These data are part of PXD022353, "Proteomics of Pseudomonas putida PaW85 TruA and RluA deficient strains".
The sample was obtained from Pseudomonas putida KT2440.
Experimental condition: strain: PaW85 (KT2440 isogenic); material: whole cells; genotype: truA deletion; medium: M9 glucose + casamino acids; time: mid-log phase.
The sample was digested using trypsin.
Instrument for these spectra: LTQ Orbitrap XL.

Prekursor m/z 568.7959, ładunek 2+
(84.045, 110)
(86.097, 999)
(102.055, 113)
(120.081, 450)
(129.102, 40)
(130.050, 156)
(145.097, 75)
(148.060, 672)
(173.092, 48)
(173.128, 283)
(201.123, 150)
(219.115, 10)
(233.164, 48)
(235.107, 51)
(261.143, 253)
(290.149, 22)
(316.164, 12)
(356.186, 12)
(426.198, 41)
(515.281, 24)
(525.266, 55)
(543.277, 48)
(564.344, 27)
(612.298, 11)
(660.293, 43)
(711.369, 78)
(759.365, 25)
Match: SLEGGVVSFIE (0.90)
Mods: none
Elemental formula: C51H81N11O18
Precursor mass error: +1.0 ppm
Matched intensity: 90%
Backbone bonds with an ion: 4 of 10
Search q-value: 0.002
Source protein: Xanthine phosphoribosyltransferase (xpt, Q88CB6)
Position in protein: 180-190
Observed mass: 1135.577 Da
Residues the ladder does not order: S1-L2, E3-V6, V7-F9
Fragment ions:
86.097  immonium L/I
148.060  y(1)+
120.081  immonium F
173.128  a(2)+
261.143  y(2)+
130.050  y(1)-H2O+
201.123  b(2)+
102.055  immonium E
84.045  immonium E-H2O
711.369  b(8)-H2O+
525.266  b(6)-H2O+
235.107  int. SF
543.277  b(6)+
426.198  b(5)-H2O+
515.281  a(6)+